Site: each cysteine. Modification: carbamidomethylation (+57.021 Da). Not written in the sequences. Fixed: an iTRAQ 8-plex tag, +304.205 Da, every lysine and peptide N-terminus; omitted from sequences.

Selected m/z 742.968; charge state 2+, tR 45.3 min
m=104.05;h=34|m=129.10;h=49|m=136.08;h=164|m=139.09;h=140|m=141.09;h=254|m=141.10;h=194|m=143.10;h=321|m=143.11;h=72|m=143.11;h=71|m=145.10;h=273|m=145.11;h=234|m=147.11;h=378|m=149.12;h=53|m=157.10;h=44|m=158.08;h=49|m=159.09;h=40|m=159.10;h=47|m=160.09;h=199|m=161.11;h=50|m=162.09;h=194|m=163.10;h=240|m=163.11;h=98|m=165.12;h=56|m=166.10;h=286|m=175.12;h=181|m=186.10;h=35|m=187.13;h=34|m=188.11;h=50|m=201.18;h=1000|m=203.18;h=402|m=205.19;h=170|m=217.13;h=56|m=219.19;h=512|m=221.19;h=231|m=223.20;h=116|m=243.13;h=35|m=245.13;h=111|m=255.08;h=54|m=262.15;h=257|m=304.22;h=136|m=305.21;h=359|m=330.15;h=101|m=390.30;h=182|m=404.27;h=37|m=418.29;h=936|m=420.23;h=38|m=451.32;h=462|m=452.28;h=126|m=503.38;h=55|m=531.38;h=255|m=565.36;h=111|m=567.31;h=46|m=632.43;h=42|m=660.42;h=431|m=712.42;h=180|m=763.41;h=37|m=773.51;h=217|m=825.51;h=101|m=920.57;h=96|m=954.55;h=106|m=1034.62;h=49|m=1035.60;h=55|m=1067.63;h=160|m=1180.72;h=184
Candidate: LLELFNK (99%)
PTMs: only the fixed ones; Explained intensity: 33%; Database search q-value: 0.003; Species: Microcystis aeruginosa
Ion assignments:
m=104.05;h=34 ?|m=129.10;h=49 ?|m=136.08;h=164 ?|m=139.09;h=140 ?|m=141.09;h=254 ?|m=141.10;h=194 ?|m=143.10;h=321 ?|m=143.11;h=72 ?|m=143.11;h=71 ?|m=145.10;h=273 ?|m=145.11;h=234 ?|m=147.11;h=378 ?|m=149.12;h=53 ?|m=157.10;h=44 ?|m=158.08;h=49 ?|m=159.09;h=40 ?|m=159.10;h=47 ?|m=160.09;h=199 ?|m=161.11;h=50 ?|m=162.09;h=194 ?|m=163.10;h=240 ?|m=163.11;h=98 ?|m=165.12;h=56 ?|m=166.10;h=286 ?|m=175.12;h=181 ?|m=186.10;h=35 ?|m=187.13;h=34 ?|m=188.11;h=50 ?|m=201.18;h=1000 ?|m=203.18;h=402 ?|m=205.19;h=170 ?|m=217.13;h=56 ?|m=219.19;h=512 ?|m=221.19;h=231 ?|m=223.20;h=116 ?|m=243.13;h=35 ?|m=245.13;h=111 ?|m=255.08;h=54 ?|m=262.15;h=257 ?|m=304.22;h=136 ?|m=305.21;h=359 tag ion|m=330.15;h=101 ?|m=390.30;h=182 a1|m=404.27;h=37 ?|m=418.29;h=936 b1|m=420.23;h=38 ?|m=451.32;h=462 y1|m=452.28;h=126 ?|m=503.38;h=55 a2|m=531.38;h=255 b2|m=565.36;h=111 y2|m=567.31;h=46 ?|m=632.43;h=42 a3|m=660.42;h=431 b3|m=712.42;h=180 y3|m=763.41;h=37 ?|m=773.51;h=217 b4|m=825.51;h=101 y4|m=920.57;h=96 b5|m=954.55;h=106 y5|m=1034.62;h=49 b6|m=1035.60;h=55 ?|m=1067.63;h=160 y6|m=1180.72;h=184 ?

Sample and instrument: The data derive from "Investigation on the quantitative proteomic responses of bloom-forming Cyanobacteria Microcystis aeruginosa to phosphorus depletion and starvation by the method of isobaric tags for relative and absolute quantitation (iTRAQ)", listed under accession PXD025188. organism=Microcystis aeruginosa. Sample details: strain: FACHB-905; material: cells; medium: BG-11 with varied phosphorus; time: 7 days; mixed conditions: phosphorus 5.4 mg/L (2 replicates), 0.054 mg/L (3 replicates), 0 mg/L (3 replicates); fraction: SCX fraction 6. Protein cleavage by trypsin. Spectra from Q Exactive HF, fragmentation method HCD.